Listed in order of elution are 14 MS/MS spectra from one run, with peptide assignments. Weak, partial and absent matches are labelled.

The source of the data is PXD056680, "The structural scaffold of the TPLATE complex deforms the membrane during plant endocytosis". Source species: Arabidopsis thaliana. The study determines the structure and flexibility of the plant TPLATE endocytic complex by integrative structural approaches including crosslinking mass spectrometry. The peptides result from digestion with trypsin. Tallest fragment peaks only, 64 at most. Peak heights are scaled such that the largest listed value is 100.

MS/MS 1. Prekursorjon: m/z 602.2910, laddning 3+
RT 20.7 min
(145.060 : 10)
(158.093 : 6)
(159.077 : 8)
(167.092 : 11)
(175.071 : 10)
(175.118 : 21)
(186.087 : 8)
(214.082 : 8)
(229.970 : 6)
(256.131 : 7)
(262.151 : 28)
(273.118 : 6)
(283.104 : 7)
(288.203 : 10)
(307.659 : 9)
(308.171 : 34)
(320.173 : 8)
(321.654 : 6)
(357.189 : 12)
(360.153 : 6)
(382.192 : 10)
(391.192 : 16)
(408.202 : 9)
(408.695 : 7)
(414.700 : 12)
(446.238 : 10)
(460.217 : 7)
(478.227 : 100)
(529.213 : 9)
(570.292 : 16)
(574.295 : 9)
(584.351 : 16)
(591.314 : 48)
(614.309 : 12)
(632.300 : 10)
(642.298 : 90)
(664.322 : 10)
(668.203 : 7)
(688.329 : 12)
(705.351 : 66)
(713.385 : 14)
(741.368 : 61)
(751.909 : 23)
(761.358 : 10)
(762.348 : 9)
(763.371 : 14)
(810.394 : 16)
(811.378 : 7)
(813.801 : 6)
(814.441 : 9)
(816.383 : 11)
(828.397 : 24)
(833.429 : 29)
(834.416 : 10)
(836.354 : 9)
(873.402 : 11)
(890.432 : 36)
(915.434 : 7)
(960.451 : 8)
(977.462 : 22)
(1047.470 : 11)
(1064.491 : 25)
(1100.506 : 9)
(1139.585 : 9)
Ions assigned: int SG (145.06); y1-NH3+ (158.09); int SS (175.07); y1+ (175.12); int GQ (186.09); y2+ (262.15); int SGQ (273.12); b2+ (308.17); b6++ (321.65); int SSGQ (360.15); y3+ (391.19); y7-H2O++ (408.20); y7-NH3++ (408.70); b8++ (414.70); y4-H2O+ (460.22); y4+ (478.23); y5+ (591.31); b6+ (642.30); b13++ (664.32); y6-NH3+ (688.33); y6+ (705.35); b7+ (741.37); b8-H2O+ (810.39); y7-NH3+ (816.38); b8+ (828.40); y8-NH3+ (873.40); y8+ (890.43); b9+ (915.43); y9+ (977.46); y10-NH3+ (1047.47); y10+ (1064.49); b11+ (1100.51)
Ranking: {"LH[+57.0215]GGGYVSSGQNLSESR": "45%", "[+57.0215]-LHGGGYVSSGQNLSESR": "30%"}

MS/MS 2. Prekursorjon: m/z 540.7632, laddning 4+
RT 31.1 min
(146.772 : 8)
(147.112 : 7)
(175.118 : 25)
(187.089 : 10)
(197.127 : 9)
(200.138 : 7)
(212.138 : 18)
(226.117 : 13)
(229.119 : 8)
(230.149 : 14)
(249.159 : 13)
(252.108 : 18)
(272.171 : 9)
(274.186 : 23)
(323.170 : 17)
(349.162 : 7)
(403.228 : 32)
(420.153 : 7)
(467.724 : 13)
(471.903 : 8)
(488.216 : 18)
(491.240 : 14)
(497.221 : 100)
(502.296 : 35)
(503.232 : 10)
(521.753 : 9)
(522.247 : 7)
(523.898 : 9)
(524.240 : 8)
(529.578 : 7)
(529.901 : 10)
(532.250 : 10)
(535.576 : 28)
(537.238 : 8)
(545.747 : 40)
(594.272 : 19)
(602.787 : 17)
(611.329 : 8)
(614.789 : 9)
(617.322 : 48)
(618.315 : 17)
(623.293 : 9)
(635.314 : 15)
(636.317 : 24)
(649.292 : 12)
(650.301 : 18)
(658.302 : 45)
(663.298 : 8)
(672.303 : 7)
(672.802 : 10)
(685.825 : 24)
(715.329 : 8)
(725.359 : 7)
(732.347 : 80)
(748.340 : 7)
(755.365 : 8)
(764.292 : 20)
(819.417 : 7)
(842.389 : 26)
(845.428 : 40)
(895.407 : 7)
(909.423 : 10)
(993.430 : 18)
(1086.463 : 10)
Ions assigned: y1+ (175.12); b2-H2O+ (212.14); int PQ (226.12); int ID (229.12); b2+ (230.15); y2+ (274.19); int PPQ (323.17); y3+ (403.23); b9-H2O++ (488.22); b9++ (497.22); y4+ (502.30); b10-NH3++ (537.24); b10++ (545.75); b11++ (594.27); y5+ (617.32); b12-H2O++ (649.29); b12++ (658.30); y6+ (732.35); y7+ (845.43); b9+ (993.43)
Ranking: {"KTPGN[+0.9840]DHQNPPQIDDVEVR": "45%", "KTPGNDHQN[+0.9840]PPQIDDVEVR": "40%", "KTPGNDHQ[+0.9840]NPPQIDDVEVR": "10%"}

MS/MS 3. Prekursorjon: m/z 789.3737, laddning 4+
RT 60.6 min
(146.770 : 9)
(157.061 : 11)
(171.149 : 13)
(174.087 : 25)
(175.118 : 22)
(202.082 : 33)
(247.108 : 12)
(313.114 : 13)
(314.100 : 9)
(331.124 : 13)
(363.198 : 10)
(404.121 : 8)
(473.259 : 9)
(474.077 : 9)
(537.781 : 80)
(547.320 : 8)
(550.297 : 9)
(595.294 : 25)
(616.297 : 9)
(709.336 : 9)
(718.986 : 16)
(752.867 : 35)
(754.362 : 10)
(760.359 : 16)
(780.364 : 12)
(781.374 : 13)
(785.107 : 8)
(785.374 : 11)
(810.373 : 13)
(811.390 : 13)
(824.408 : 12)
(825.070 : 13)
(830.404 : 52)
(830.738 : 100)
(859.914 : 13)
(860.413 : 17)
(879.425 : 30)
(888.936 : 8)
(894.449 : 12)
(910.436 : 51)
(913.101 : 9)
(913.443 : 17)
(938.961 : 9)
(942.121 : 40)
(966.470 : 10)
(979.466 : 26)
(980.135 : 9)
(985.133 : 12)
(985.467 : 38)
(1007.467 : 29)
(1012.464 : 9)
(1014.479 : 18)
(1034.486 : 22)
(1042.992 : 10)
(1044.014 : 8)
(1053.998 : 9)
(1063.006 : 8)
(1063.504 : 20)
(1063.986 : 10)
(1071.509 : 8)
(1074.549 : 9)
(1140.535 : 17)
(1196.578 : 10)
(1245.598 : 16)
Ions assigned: a2+ (174.09); y1+ (175.12); b2+ (202.08); b3-H2O+ (313.11); b3-NH3+ (314.10); b3+ (331.12); y3+ (363.20); y8++ (473.26); y9++ (537.78); y10++ (595.29); y13++ (752.87); y19+++ (760.36); precursor-NH3++++ (785.11); y14++ (810.37); y21+++ (830.40); y21+++ M+1 (830.74); y15++ (859.91); y15++ M+1 (860.41); y22+++ (879.43); y16++ (910.44); y23+++ (913.10); y23+++ M+1 (913.44); y24+++ (942.12); y25+++ (985.13); y25+++ M+1 (985.47); y17++ (1007.47); y18++ (1071.51); y9+ (1074.55); y20++ (1196.58)
Ranking: {"NSESTFPLHQH[+57.0215]TVDSLDDERPSIETSR": "50%", "NSESTFPLH[+57.0215]QHTVDSLDDERPSIETSR": "25%"}

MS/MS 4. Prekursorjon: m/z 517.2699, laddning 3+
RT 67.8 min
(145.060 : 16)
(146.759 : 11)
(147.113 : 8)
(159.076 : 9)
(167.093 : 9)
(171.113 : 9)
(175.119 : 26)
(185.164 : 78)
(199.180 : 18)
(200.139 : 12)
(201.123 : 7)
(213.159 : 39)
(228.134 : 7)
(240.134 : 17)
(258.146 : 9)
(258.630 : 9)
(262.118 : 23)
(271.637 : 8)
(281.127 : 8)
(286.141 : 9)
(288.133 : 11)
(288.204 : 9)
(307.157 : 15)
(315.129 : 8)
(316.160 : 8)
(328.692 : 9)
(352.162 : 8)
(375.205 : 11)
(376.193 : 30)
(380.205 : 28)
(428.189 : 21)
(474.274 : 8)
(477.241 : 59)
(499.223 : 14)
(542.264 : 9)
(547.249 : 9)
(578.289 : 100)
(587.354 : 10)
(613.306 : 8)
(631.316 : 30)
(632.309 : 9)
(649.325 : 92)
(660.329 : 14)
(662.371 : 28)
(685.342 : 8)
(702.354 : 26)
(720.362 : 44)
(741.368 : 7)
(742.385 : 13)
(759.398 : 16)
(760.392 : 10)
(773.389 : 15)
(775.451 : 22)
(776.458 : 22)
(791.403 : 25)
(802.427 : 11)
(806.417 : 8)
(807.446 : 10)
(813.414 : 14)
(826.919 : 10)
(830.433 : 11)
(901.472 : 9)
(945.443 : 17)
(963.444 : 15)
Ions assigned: y1+ (175.12); a2+ (185.16); int NL-CO (200.14); b2+ (213.16); int NL (228.13); int LD[+57.0215]-CO (258.15); int FN (262.12); int LD[+57.0215] (286.14); int D[+57.0215]AA (315.13); y6-H2O++ (316.16); int LFN (375.21); y3+ (376.19); b4+ (474.27); y4+ (477.24); int FNLD[+57.0215] (547.25); y5+ (578.29); b5+ (587.35); y6-H2O+ (631.32); y6+ (649.33); y7-H2O+ (702.35); y7+ (720.36); b6+ (759.40); y8-H2O+ (773.39); y8+ (791.40); b7-NH3+ (813.41); b7+ (830.43); b8+ (901.47); y9-H2O+ (945.44); y9+ (963.44)
Ranking: {"VLFNLD[+57.0215]AAATTSNR": "90%"}

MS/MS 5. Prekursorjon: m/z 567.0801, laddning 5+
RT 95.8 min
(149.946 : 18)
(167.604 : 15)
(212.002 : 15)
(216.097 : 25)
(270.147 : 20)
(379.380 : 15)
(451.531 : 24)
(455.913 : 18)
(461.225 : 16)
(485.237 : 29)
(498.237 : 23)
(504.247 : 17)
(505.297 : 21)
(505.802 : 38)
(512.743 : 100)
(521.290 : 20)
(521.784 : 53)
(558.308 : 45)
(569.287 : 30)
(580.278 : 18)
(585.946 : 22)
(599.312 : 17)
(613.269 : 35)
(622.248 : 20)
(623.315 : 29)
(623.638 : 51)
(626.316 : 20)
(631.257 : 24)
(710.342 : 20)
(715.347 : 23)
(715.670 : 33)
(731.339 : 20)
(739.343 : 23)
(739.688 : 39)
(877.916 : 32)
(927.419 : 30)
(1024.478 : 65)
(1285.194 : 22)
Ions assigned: b2+ (216.10); b5-H2O+ (485.24); y3+ (498.24); y13+++ (504.25); y9++ (512.74); y10++ (569.29); b6-NH3+ (599.31); y4+ (613.27); y16+++ (623.32); y18+++ (715.67); y19+++ (739.34); y15++ (877.92); y8+ (927.42); y9+ (1024.48)
Ranking: {"TNSTVLANYIEDHHVLPGSGIDEH[+57.0215]R": "30%", "TNSTVLANYIEDHHVLPGSGIDE[+57.0215]HR": "5%"}

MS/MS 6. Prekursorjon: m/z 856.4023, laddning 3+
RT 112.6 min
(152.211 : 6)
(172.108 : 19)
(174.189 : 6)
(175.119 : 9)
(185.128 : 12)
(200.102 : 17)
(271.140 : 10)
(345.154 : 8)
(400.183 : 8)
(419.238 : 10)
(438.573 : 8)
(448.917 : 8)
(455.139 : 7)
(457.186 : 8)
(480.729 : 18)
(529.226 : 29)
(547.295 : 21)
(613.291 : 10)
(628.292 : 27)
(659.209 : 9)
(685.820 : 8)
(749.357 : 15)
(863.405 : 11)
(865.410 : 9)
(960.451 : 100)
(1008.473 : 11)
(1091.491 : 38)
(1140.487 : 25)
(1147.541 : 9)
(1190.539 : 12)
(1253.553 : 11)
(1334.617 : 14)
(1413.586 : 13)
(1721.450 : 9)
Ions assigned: a2+ (172.11); y1+ (175.12); b2+ (200.10); b3+ (271.14); b4+ (400.18); y3+ (419.24); y8++ (480.73); b5+ (529.23); y4+ (547.30); b6+ (628.29); y6+ (749.36); y7+ (863.41); y8+ (960.45); y9+ (1091.49); y12+ (1334.62)
Ranking: {"[+57.0215]-AAAEEVLQNYSGSVMPNSDQPFR": "70%"}

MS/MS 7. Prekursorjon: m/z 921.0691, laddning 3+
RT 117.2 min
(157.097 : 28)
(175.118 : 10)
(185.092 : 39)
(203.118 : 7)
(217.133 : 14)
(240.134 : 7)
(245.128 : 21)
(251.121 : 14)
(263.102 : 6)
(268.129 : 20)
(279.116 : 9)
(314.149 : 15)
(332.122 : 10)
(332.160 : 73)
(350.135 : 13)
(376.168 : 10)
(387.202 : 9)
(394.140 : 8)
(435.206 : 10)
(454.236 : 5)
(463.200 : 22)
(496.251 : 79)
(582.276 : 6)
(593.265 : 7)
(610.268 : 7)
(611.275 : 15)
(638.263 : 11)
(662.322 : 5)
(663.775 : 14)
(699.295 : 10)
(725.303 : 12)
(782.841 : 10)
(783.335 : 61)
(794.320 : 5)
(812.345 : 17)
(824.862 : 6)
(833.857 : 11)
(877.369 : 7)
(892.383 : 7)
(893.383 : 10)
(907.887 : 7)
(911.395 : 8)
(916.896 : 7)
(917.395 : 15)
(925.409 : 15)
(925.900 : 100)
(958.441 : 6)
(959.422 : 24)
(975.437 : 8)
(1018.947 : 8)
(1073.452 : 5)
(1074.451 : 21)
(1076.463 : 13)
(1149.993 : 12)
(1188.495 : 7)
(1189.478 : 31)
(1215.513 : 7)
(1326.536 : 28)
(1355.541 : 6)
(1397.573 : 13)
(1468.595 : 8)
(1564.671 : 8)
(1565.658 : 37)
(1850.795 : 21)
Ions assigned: a2+ (157.10); y1+ (175.12); b2+ (185.09); int PAA (240.13); y2-NH3+ (245.13); int FM-CO (251.12); int FD (263.10); int FM (279.12); b3-H2O+ (314.15); int FDS-H2O (332.12); b3+ (332.16); int FDS (350.14); int PFM (376.17); int MFD (394.14); a4+ (435.21); b4+ (463.20); y4+ (496.25); a5+ (582.28); y5-H2O+ (593.27); b5+ (610.27); y5+ (611.28); int PFMFD (638.26); y11++ (663.78); y12++ (699.30); b6+ (725.30); y14++ (783.34); b7-H2O+ (794.32); y7+ (812.35); y15-H2O++ (824.86); y15++ (833.86); y16++ (877.37); b8-H2O+ (893.38); b8+ (911.40); y17-H2O++ (916.90); y17-NH3++ (917.40); y17++ (925.90); y8+ (959.42); b19++ (1018.95); y9+ (1074.45); y20++ (1076.46); y21++ (1149.99); y10+ (1189.48); y22++ (1215.51); y11+ (1326.54); y12+ (1397.57); y13+ (1468.60); y14+ (1565.66); y17+ (1850.80)
Ranking: {"SPFMFDSVPSTPAAHDDFSNN[+0.9840]SFSR": "98%"}

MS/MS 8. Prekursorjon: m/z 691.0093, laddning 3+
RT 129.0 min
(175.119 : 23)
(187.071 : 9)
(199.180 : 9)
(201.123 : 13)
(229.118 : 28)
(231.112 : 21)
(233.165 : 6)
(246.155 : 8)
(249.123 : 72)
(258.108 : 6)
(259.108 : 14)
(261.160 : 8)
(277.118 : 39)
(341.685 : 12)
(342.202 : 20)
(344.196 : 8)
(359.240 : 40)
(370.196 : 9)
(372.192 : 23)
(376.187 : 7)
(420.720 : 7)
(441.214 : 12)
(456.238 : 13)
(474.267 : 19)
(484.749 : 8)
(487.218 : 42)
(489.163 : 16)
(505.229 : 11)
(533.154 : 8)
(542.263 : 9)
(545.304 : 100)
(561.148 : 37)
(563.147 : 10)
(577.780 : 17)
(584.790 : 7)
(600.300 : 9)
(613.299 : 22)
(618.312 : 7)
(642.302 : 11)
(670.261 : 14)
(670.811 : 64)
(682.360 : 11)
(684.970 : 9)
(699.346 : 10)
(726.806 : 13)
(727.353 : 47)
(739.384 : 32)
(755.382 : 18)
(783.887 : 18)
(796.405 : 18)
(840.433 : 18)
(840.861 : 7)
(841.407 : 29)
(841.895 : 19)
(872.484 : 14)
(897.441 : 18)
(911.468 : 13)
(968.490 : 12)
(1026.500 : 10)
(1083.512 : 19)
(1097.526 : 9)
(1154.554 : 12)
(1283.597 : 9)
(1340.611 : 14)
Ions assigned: y1+ (175.12); int DA (187.07); int LD-CO (201.12); int LD (229.12); int FL-CO (233.17); y2+ (246.16); a2+ (249.12); int DAA (258.11); b2-H2O+ (259.11); int FL (261.16); b2+ (277.12); y6++ (341.69); int LDL (342.20); y3+ (359.24); y7++ (370.20); b3-H2O+ (372.19); int FLD (376.19); y8++ (420.72); y9++ (456.24); y4+ (474.27); b4-H2O+ (487.22); b4+ (505.23); y10++ (542.26); y5+ (545.30); y11++ (577.78); b5-H2O+ (600.30); y12++ (613.30); b5+ (618.31); y13++ (670.81); y6+ (682.36); y14++ (727.35); y7+ (739.38); y15++ (783.89); y8+ (840.43); y16++ (841.41); y9+ (911.47); y10+ (1083.51); y11+ (1154.55); y13+ (1340.61)
Ranking: {"EFLDLIDAAD[+57.0215]ATGHADIAR": "70%"}

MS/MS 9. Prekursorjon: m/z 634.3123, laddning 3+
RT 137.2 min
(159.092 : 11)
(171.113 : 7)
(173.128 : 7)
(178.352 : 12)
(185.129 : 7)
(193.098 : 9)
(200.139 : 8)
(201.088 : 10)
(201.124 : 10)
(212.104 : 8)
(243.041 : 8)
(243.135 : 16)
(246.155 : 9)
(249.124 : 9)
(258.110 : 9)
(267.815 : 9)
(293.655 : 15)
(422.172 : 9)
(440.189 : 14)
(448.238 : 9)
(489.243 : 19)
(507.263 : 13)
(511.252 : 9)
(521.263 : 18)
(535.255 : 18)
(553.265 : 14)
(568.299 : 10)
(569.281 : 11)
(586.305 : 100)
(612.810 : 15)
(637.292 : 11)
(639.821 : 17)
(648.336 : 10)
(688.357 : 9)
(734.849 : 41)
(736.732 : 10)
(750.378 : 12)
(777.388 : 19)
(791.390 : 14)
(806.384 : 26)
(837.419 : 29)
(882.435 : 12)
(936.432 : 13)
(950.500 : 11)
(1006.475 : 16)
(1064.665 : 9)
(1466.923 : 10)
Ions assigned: int VA (171.11); int AE (201.09); int PN (212.10); int IE (243.14); a2+ (249.12); int AEG (258.11); y5++ (293.66); b3-H2O+ (422.17); b3+ (440.19); y4+ (489.24); b4-H2O+ (535.26); b4+ (553.27); y5-NH3+ (569.28); y5+ (586.31); b5-H2O+ (648.34); b6-H2O+ (777.39); y7+ (806.38); y9+ (1006.48)
Ranking: {"EFYIIEVAEGYPPNMK with an M+1 precursor": "90%"}

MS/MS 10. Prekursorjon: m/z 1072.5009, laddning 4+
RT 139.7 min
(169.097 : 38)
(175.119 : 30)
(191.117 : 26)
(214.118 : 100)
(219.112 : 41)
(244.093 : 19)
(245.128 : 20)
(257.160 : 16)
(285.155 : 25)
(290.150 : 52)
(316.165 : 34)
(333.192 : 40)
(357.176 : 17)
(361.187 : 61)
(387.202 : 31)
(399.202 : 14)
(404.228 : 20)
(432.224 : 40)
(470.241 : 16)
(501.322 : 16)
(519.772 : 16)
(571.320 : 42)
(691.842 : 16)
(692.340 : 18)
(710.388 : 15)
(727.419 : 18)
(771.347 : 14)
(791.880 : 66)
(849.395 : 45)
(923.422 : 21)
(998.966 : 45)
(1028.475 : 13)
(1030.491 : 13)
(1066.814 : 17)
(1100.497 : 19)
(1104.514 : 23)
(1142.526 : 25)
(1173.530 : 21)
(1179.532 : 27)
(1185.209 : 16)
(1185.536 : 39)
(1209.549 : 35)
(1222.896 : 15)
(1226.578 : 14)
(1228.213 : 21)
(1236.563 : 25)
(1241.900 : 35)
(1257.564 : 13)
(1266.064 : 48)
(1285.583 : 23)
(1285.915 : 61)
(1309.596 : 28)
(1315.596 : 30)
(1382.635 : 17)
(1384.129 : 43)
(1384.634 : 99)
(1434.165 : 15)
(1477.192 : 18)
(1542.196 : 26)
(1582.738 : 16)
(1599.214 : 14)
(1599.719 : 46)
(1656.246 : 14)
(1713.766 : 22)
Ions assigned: y1+ (175.12); int AF-CO (191.12); b3+ (214.12); int AF (219.11); int QD (244.09); int VNA (285.16); int AAF (290.15); a4+ (333.19); int LQD (357.18); b4+ (361.19); a5+ (404.23); b5+ (432.22); y4+ (501.32); y9++ (519.77); y12++ (691.84); y12++ M+1 (692.34); y6-NH3+ (710.39); y6+ (727.42); y14++ (791.88); y15++ (849.40); y18++ (998.97); y31+++ (1142.53); y21++ (1173.53); y32+++ (1185.21); y32+++ M+1 (1185.54); y33+++ (1222.90); y34+++ (1241.90); y23-NH3++ (1257.56); y23++ (1266.06); y35+++ (1285.58); y35+++ M+1 (1285.92); y24++ (1315.60); y25++ (1384.13); y25++ M+1 (1384.63); y27++ (1477.19); y14+ (1582.74); y29++ (1599.21); y29++ M+1 (1599.72)
Ranking: {"AAAFAMGLQDIDESVHVNAFSDALDDAETNESSHPEGIRR with an M+1 precursor": "98%"}

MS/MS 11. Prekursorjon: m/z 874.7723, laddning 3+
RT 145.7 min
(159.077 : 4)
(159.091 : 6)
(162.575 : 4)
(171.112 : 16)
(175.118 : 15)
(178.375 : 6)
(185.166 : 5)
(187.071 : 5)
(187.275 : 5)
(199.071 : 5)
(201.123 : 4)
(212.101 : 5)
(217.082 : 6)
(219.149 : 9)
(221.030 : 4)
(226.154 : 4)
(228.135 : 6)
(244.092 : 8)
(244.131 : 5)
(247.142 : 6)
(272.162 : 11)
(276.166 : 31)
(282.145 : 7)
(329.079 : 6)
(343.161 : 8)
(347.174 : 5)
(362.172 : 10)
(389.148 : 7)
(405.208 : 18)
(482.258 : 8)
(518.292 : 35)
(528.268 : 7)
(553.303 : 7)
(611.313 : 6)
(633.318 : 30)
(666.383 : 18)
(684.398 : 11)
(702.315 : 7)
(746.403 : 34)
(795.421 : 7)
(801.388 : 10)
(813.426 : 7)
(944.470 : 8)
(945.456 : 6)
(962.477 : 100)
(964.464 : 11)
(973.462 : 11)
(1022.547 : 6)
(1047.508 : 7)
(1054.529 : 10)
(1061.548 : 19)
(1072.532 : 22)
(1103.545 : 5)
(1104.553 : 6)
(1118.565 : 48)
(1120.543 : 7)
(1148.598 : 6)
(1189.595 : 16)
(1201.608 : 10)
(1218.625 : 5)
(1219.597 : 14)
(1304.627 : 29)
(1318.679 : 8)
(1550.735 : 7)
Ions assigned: int DA-CO (159.08); b2+ (171.11); y1+ (175.12); int DA (187.07); int SE-H2O (199.07); int SE (217.08); int VF-CO (219.15); int AGV (228.14); int DAG (244.09); int GVS (244.13); int VF (247.14); b3+ (272.16); y2+ (276.17); int VDAG (343.16); int FVD (362.17); int EC[+57.0215]V (389.15); y3+ (405.21); y4+ (518.29); y5+ (633.32); b7-H2O+ (666.38); b7+ (684.40); int PTTIEC[+57.0215] (702.32); y6+ (746.40); b8-H2O+ (795.42); b8+ (813.43); y8-H2O+ (944.47); y8-NH3+ (945.46); y8+ (962.48); b9+ (973.46); b10-H2O+ (1054.53); y9+ (1061.55); b10+ (1072.53); y10+ (1118.57); y11+ (1189.60); b11+ (1219.60); y12+ (1304.63); b12+ (1318.68)
Ranking: {"VATPTTIEC[+57.0215]VFVDAGVSEIDIETR": "99%"}

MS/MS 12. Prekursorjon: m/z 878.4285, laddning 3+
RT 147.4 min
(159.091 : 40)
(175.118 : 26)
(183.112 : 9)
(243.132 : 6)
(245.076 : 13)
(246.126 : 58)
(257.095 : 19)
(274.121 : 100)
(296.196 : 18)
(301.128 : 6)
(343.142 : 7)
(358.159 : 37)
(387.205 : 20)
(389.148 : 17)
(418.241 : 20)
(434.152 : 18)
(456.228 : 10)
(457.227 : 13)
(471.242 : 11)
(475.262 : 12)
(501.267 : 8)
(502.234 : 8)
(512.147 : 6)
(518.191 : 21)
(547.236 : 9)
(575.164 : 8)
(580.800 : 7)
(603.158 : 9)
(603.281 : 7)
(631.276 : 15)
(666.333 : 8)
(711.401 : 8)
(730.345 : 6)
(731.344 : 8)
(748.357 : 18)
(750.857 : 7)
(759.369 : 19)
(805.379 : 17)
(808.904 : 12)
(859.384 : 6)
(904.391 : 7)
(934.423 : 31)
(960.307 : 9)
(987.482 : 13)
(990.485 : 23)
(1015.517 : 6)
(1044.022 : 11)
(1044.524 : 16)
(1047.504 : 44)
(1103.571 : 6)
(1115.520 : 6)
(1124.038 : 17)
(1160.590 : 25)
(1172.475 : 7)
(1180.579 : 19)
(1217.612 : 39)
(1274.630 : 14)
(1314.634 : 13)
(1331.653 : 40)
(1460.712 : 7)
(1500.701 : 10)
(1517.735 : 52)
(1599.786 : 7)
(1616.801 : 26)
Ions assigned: W immonium (159.09); y1+ (175.12); int EI (243.13); int DE (245.08); a2+ (246.13); b2+ (274.12); int WN (301.13); int LDE (358.16); b3+ (387.21); int C[+57.0215]LD (389.15); y3+ (418.24); int C[+57.0215]LC[+57.0215] (434.15); int DEIV (457.23); int LDEI (471.24); int LC[+57.0215]LD (502.23); int C[+57.0215]LDE (518.19); b4+ (547.24); y9++ (580.80); y11++ (666.33); y6-H2O+ (730.35); y6+ (748.36); y12-NH3++ (750.86); y12++ (759.37); y13++ (808.90); b7+ (904.39); y7+ (934.42); y16++ (987.48); y17++ (1044.02); y17++ M+1 (1044.52); y8+ (1047.50); y18-NH3++ (1115.52); y18++ (1124.04); y9+ (1160.59); y19++ (1180.58); y10+ (1217.61); y11-NH3+ (1314.63); y11+ (1331.65); y12-NH3+ (1500.70); y12+ (1517.74); y13-NH3+ (1599.79); y13+ (1616.80)
Ranking: {"IC[+57.0215]LC[+57.0215]LDEIVWNGLLE[+57.0215]NTDKDR": "60%", "IC[+57.0215]LC[+57.0215]LDEIVWNGLLENTD[+57.0215]KDR": "5%"}

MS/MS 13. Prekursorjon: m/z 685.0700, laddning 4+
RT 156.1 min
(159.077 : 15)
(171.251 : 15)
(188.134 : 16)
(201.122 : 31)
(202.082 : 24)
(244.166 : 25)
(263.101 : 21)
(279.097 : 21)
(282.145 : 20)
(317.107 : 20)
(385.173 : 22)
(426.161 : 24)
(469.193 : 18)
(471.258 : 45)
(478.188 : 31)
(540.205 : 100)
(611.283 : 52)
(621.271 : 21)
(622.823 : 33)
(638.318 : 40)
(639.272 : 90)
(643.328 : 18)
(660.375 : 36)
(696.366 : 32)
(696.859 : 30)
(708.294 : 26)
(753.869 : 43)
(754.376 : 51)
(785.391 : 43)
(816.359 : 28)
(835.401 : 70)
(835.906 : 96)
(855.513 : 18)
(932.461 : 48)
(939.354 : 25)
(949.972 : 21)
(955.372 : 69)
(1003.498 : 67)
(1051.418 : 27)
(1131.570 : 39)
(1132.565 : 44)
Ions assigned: int TG (159.08); int SN (202.08); y2+ (244.17); int DF (263.10); int YD (279.10); int SND (317.11); b9++ (478.19); b5+ (540.21); y10++ (622.82); y5+ (638.32); b6+ (639.27); b7-H2O+ (708.29); y12++ (753.87); y12++ M+1 (754.38); y6+ (785.39); y13++ (835.40); y13++ M+1 (835.91); y7+ (932.46); b9+ (955.37); y8+ (1003.50); b10-NH3+ (1051.42)
Ranking: {"HDETGVSNDLYDFLQAFFAEH[+57.0215]PK": "60%", "HDETGVSNDLYDFLQAFFAE[+57.0215]HPK": "15%"}

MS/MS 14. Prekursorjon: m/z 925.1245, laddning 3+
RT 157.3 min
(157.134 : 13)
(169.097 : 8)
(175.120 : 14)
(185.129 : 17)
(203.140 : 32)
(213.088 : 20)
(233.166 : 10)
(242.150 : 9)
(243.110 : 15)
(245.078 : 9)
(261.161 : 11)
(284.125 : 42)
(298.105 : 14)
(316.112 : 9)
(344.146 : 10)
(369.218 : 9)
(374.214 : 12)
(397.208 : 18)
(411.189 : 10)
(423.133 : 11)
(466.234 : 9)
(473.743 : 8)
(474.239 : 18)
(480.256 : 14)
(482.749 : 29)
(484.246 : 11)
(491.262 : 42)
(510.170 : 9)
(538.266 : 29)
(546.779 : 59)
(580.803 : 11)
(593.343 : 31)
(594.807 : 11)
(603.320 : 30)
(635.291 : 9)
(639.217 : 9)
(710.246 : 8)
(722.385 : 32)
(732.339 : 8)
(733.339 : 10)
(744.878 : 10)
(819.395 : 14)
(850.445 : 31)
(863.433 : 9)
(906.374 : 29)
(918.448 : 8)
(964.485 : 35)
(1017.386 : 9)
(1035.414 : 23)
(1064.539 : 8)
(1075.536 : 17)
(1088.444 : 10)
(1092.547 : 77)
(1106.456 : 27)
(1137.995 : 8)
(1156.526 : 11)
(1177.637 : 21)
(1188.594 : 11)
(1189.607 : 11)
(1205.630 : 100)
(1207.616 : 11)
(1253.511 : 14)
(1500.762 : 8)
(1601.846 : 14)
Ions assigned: y2-H2O+ (185.13); y2+ (203.14); int PD (213.09); int FL-CO (233.17); int QL (242.15); int QN (243.11); int DE (245.08); int FL (261.16); int PDA (284.13); int LPDA (397.21); int C[+57.0215]FD (423.13); b9-H2O++ (473.74); b9-NH3++ (474.24); b5+ (480.26); b9++ (482.75); int SC[+57.0215]FD (510.17); b10-NH3++ (538.27); b10++ (546.78); b6+ (593.34); b11-NH3++ (594.81); b11++ (603.32); b7+ (722.39); b14++ (744.88); b8+ (850.45); b9+ (964.49); b10+ (1092.55); a11+ (1177.64); b11-NH3+ (1188.59); b11-NH3+ M+1 (1189.61); b11+ (1205.63); b15+ (1601.85)
Ranking: {"TGLAHLEQNQLPDALSC[+57.0215]FDEAFLAL": "90%"}